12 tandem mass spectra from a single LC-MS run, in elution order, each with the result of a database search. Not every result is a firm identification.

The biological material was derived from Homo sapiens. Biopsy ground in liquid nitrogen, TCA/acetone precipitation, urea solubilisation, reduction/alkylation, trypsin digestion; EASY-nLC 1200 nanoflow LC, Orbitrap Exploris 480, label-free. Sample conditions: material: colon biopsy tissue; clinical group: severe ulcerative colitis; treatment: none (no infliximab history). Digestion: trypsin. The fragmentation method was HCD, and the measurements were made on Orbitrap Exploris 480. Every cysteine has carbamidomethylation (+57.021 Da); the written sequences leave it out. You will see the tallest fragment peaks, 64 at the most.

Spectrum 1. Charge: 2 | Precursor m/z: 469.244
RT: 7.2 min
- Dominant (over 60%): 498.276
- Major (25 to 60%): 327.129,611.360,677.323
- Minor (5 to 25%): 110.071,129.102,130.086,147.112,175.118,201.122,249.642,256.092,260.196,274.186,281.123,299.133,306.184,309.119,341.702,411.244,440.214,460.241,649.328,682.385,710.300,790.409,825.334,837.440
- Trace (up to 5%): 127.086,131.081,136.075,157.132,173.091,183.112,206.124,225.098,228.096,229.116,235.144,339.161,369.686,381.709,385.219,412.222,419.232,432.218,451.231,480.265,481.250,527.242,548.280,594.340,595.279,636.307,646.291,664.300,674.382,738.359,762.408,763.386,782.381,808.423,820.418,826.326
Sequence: (-18.01)-EGSALSHVR
Match probability: 0.75
Also possible: another sequence or form, probability 0.25
Precursor neutral mass: 936.473 Da
Identified fragments:
110.071 immonium H
175.118 y1
183.112 int. LS-H2O
201.122 int. LS
225.098 int. SH
228.096 a3
249.642 y4++
256.092 b3
274.186 y2
299.133 a4
306.184 y5++
309.119 b4-H2O
327.129 b4
341.702 y6++
385.219 y7++
411.244 y3
440.214 b5
460.241 p-H2O++
480.265 y4-H2O
481.250 y4-NH3
498.276 y4
527.242 b6
611.360 y5
636.307 a7
646.291 b7-H2O
664.300 b7

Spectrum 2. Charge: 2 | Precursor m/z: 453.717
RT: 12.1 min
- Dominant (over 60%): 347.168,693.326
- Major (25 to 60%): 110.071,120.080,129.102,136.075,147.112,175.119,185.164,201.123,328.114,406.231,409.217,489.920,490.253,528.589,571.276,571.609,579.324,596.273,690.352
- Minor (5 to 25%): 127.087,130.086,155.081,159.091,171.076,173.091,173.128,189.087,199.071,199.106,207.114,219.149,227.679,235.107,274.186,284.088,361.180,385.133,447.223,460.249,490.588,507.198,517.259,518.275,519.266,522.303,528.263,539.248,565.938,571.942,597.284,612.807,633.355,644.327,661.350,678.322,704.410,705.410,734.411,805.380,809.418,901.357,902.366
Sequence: TDE(-18.01)GIAYR
Match probability: 0.75
Also possible: TD(-18.01)EGIAYR, probability 0.10; T(-18.01)DEGIAYR, probability 0.05
Precursor neutral mass: 905.419 Da
Identified fragments for the first candidate:
136.075 immonium Y
175.119 y1
189.087 a2
199.071 b2-H2O
284.088 int. DE(-18.01)G
328.114 b3
385.133 b4
409.217 y3
522.303 y4
579.324 y5
690.352 y6
805.380 y7

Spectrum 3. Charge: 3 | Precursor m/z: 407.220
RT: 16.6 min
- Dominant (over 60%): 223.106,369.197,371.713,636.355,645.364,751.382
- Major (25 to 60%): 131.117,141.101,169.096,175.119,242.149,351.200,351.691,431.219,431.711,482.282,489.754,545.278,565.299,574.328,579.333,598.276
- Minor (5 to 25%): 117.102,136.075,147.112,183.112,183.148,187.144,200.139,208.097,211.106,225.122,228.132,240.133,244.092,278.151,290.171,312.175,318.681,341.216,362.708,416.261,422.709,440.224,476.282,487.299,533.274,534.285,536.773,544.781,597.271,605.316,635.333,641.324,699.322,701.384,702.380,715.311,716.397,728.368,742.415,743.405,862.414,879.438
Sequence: LQVQN(+0.98)GPIGHR
Match probability: 0.99
Also possible: -
PTMs: deamidation on N5
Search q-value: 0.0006
Precursor neutral mass: 1218.638 Da
Identified fragments:
175.119 y1
225.122 b2-NH3
242.149 b2
290.171 y5++
312.175 y2
318.681 y6++
341.216 b3
369.197 y3
431.711 y8-NH3++
440.224 y8++
482.282 y4
489.754 y9++
545.278 y10-NH3++
579.333 y5
636.355 y6
641.324 b6
751.382 y7
862.414 y8-NH3
879.438 y8

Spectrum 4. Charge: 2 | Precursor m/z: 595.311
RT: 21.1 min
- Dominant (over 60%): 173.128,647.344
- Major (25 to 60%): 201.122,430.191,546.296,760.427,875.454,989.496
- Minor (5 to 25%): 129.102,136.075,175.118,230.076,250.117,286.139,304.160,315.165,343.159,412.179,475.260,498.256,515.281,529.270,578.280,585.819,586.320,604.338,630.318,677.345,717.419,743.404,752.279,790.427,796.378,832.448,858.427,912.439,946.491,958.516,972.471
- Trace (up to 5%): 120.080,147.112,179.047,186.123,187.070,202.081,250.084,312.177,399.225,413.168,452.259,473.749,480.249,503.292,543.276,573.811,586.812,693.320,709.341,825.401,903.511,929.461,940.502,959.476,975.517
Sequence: SLNDITAK(+43.01)ER
Match probability: 0.90
Also possible: -
PTMs: carbamylation on K8
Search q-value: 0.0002
Precursor neutral mass: 1188.607 Da
Identified fragments:
173.128 a2
175.118 y1
201.122 b2
202.081 int. ND-CO
230.076 int. ND
304.160 y2
315.165 b3
343.159 int. LND
412.179 b4-H2O
413.168 b4-NH3
430.191 b4
475.260 y3
515.281 a5
529.270 y4-NH3
543.276 b5
546.296 y4
630.318 y5-NH3
647.344 y5
743.404 y6-NH3
760.427 y6
858.427 y7-NH3
875.454 y7
972.471 y8-NH3
989.496 y8

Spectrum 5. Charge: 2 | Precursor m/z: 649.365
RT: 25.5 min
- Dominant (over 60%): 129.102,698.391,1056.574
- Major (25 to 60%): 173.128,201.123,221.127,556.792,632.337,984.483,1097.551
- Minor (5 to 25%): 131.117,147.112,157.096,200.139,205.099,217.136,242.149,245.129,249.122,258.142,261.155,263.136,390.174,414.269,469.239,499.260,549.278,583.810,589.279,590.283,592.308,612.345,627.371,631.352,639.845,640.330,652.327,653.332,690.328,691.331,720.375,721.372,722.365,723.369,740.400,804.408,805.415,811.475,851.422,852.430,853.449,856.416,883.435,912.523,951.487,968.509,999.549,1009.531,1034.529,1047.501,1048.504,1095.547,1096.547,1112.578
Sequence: IQGSTIPINQAR
Match probability: 0.85
Also possible: another sequence or form, probability 0.15
PTMs: none
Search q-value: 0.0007
Precursor neutral mass: 1296.715 Da
Identified fragments:
242.149 b2
469.239 b5-H2O
583.810 y11-H2O++
698.391 y6
811.475 y7
912.523 y8
999.549 y9
1056.574 y10

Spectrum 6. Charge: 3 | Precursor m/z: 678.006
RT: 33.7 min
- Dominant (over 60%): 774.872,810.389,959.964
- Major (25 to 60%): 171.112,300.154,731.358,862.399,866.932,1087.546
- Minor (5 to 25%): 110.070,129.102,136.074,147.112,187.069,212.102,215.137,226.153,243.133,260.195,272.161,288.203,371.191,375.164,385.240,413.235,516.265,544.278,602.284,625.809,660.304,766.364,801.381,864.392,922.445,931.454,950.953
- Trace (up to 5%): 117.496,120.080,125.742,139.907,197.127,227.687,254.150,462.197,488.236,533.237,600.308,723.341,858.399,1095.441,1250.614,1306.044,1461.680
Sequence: IGEIASPNYPKPYPENSR
Match probability: 0.99
Also possible: -
PTMs: none
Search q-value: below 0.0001
Precursor neutral mass: 2030.996 Da
Specificity: one end was not made by the enzyme
Identified fragments:
136.074 immonium Y
171.112 b2
187.069 int. GE
212.102 int. PN
215.137 int. EI-CO
226.153 int. PK
243.133 int. EI
272.161 a3
300.154 b3
371.191 int. GEIA
375.164 int. PNY
385.240 a4
413.235 b4
462.197 int. SPNY
544.278 y9++
600.308 int. PNYPK
602.284 y5
625.809 y10++
731.358 y12++
766.364 y13-NH3++
774.872 y13++
801.381 y14-H2O++
810.389 y14++
862.399 y7
866.932 y15++
922.445 y16-H2O++
931.454 y16++
950.953 y17-H2O++
959.964 y17++
1087.546 y9
1250.614 y10

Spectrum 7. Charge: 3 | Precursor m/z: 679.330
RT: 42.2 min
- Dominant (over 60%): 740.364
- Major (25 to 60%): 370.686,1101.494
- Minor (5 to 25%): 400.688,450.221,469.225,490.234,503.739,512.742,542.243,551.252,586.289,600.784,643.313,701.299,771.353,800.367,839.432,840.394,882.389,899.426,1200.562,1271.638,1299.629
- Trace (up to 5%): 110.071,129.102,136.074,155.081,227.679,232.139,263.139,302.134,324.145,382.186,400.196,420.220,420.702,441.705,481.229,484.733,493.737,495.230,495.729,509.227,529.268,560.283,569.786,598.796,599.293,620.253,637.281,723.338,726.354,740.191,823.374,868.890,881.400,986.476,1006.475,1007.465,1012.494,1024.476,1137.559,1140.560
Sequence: KPFHTDNPSIQGQWHPF
Match probability: 0.99
Also possible: -
PTMs: none
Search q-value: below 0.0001
Precursor neutral mass: 2034.968 Da
Specificity: one end was not made by the enzyme
Identified fragments:
110.071 immonium H
263.139 y2
382.186 y3-H2O
400.196 y3
420.702 b7++
469.225 b8++
503.739 b9-H2O++
512.742 b9++
560.283 b10-H2O++
598.796 y10++
726.354 b6
771.353 y6
823.374 b7-NH3
840.394 b7
882.389 y7-NH3
1006.475 b9-H2O
1007.465 b9-NH3
1012.494 y8
1024.476 b9
1137.559 b10

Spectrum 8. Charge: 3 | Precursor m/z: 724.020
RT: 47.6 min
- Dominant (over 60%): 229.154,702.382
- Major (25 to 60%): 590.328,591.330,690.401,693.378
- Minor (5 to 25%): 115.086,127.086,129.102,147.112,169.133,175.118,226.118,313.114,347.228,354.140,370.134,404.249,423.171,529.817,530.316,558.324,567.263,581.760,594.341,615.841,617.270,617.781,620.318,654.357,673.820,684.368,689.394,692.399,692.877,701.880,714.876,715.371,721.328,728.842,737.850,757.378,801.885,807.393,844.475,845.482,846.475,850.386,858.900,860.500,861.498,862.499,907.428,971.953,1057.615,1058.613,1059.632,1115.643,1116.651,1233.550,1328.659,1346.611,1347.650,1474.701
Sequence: EHSSLGHADLDALQQNPQPL
Match probability: 0.90
Also possible: -
PTMs: none
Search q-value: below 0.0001
Precursor neutral mass: 2169.038 Da
Specificity: one end was not made by the enzyme
Identified fragments:
229.154 y2
354.140 b3
581.760 b11++
617.270 b12++
673.820 b13++
728.842 b14-H2O++
737.850 b14++
801.885 b15++
807.393 y7-NH3
850.386 b16-NH3++
858.900 b16++
907.428 b17++
1233.550 b12
1474.701 b14

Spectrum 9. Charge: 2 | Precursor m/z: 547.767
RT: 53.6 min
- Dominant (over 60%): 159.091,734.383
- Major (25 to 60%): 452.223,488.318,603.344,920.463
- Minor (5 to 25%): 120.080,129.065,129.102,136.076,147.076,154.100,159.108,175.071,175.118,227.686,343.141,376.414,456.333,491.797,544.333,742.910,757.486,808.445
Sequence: SSWMDTVIR
Match probability: 0.99
Also possible: -
PTMs: none
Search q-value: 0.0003
Precursor neutral mass: 1093.519 Da
Specificity: one end was not made by the enzyme
Identified fragments:
147.076 a2
159.091 immonium W
175.071 b2
175.118 y1
343.141 b3-H2O
452.223 y7-NH3++
488.318 y4
603.344 y5
734.383 y6
920.463 y7

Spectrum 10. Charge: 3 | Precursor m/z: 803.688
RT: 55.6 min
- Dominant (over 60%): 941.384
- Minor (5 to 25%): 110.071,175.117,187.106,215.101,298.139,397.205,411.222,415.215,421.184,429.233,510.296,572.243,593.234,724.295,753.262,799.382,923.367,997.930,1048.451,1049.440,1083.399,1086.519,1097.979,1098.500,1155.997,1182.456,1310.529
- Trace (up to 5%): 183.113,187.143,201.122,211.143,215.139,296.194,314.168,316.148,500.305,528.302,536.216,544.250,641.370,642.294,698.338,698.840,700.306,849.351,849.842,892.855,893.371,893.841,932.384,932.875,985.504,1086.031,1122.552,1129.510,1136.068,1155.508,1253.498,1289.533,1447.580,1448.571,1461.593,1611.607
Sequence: VDVTLPSSYHGAVCGLCGN(+0.98)MDR
Match probability: 0.99
Also possible: -
PTMs: deamidation on N19
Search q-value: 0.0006
Precursor neutral mass: 2408.042 Da
Identified fragments:
110.071 immonium H
175.117 y1
183.113 int. VT-H2O
187.106 a2
187.143 int. TL-CO
201.122 int. VT
211.143 int. LP
215.101 b2
215.139 int. TL
298.139 int. DVT-H2O
314.168 b3
316.148 int. DVT
397.205 b4-H2O
415.215 b4
421.184 y3
429.233 int. DVTL
500.305 a5
510.296 b5-H2O
528.302 b5
536.216 y4
572.243 int. PSSYH
593.234 y5
724.295 y13++
753.262 y6
849.351 y15++
892.855 y16++
923.367 y8
932.384 y17-H2O++
932.875 y17-NH3++
941.384 y17++
997.930 y18++
1048.451 y19++
1083.399 y9
1097.979 y20++
1155.508 y21++
1182.456 y10
1253.498 y11
1310.529 y12
1447.580 y13
1448.571 y13 M+1

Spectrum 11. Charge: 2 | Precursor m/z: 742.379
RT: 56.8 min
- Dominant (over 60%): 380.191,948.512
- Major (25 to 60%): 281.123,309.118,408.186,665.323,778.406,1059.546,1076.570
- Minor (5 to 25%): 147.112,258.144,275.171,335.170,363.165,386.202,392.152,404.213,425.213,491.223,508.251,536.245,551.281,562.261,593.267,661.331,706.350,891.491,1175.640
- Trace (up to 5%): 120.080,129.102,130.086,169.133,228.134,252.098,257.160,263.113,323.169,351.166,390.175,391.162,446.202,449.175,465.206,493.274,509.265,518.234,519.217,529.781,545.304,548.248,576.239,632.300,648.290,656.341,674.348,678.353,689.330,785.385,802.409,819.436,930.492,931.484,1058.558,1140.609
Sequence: GD(-18.01)GPVQGIINFEQK
Match probability: 0.85
Also possible: another sequence or form, probability 0.15
PTMs: dehydration on D2
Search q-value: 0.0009
Precursor neutral mass: 1482.743 Da
Identified fragments:
120.080 immonium F
129.102 y1-H2O
130.086 y1-NH3
147.112 y1
228.134 int. VQ
252.098 int. D(-18.01)GP
257.160 y2-H2O
258.144 y2-NH3
275.171 y2
281.123 a4
309.118 b4
351.166 int. D(-18.01)GPV
380.191 a5
386.202 y3-H2O
390.175 b5-H2O
391.162 int. NFE
404.213 y3
408.186 b5
508.251 a6
518.234 b6-H2O
519.217 b6-NH3
529.781 y9-H2O++
536.245 b6
551.281 y4
576.239 b7-NH3
593.267 b7
648.290 y5-NH3
665.323 y5
678.353 a8
689.330 b8-NH3
706.350 b8
778.406 y6
802.409 b9-NH3
819.436 b9
891.491 y7
931.484 y8-NH3
948.512 y8
1058.558 y9-H2O
1059.546 y9-NH3
1076.570 y9
1175.640 y10

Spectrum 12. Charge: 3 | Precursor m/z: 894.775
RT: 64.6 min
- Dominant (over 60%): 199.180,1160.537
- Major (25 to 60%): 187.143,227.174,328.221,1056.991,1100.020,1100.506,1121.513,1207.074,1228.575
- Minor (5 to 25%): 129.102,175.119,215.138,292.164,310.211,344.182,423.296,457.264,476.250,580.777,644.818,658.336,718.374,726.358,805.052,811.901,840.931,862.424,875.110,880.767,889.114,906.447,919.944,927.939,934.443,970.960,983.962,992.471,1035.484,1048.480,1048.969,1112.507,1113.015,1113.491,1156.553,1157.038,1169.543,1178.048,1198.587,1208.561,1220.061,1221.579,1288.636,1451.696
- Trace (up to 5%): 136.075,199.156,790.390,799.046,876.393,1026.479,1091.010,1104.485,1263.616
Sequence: LITLEEEMTK(+43.01)YKPESEELTAER
Match probability: 0.85
Also possible: another sequence or form, probability 0.15
PTMs: carbamylation on K10
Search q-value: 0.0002
Precursor neutral mass: 2681.303 Da
Identified fragments:
136.075 immonium Y
175.119 y1
187.143 int. IT-CO
199.180 a2
215.138 int. IT
227.174 b2
292.164 int. YK
310.211 b3-H2O
328.221 b3
344.182 int. TLE
423.296 b4-H2O
457.264 int. ITLE
476.250 y4
580.777 y10++
644.818 y11++
718.374 y6
726.358 y12++
811.901 y13++
862.424 y14++
889.114 p-NH3+++
927.939 y15++
934.443 y8
983.962 y16-NH3++
992.471 y16++
1048.480 y17-NH3++
1056.991 y17++
1112.507 y18-H2O++
1113.015 y18-NH3++
1121.513 y18++
1160.537 y10
1169.543 y19-NH3++
1178.048 y19++
1220.061 y20-NH3++
1228.575 y20++
1288.636 y11
1451.696 y12